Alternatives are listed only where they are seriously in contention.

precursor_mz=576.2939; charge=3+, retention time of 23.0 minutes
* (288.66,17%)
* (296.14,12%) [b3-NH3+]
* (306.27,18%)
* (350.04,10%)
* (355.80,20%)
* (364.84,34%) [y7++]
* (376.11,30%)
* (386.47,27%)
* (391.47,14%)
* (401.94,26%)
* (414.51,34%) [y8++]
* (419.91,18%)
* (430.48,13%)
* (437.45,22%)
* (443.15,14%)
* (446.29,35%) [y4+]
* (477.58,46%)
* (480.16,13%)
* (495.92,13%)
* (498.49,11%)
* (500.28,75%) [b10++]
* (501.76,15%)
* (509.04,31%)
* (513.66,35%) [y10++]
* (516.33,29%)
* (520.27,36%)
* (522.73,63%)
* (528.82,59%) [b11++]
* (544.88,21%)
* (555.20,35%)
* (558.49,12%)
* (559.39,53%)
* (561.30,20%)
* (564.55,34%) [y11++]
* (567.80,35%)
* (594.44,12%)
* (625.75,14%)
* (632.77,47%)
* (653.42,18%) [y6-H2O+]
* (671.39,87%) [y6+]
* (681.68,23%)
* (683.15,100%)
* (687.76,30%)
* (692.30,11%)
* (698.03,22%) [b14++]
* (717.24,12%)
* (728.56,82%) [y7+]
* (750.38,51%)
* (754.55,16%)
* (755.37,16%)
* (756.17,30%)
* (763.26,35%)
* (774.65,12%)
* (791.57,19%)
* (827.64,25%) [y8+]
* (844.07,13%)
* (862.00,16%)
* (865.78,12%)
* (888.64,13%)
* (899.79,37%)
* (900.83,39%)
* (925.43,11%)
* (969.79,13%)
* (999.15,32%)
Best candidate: QAIDGDTAQVGPQIGEK
Confidence: probable, 90%
Other candidates: none in contention
Formula: C72H119N21O28 | Observed mass: 1725.860 Da

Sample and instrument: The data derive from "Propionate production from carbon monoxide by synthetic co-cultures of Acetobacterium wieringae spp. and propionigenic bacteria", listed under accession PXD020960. Species in the dataset: Acetobacterium wieringae and Anaerotignum neopropionicum DSM 3847. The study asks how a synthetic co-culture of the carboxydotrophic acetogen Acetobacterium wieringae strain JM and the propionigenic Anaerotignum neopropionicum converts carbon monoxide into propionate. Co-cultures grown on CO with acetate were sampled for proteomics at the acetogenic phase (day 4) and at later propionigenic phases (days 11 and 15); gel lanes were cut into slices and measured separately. Recorded for this sample: strain: Acetobacterium wieringae strain JM + Anaerotignum neopropionicum DSM 3847; material: cell pellet; treatment: carbon monoxide with 20 mM acetate; medium: basal medium with 1 mM formate, 0.1 g/L yeast extract, 20 mM acetate, CO/N2/CO2 (50:30:20) headspace; time: day 15; extract: SDS lysate, in-gel trypsin digest; fraction: gel slice 4. The sample was digested using trypsin. MS2 spectra: CID, acquired on LTQ Orbitrap. Fragment m/z values are accurate only to about 0.5.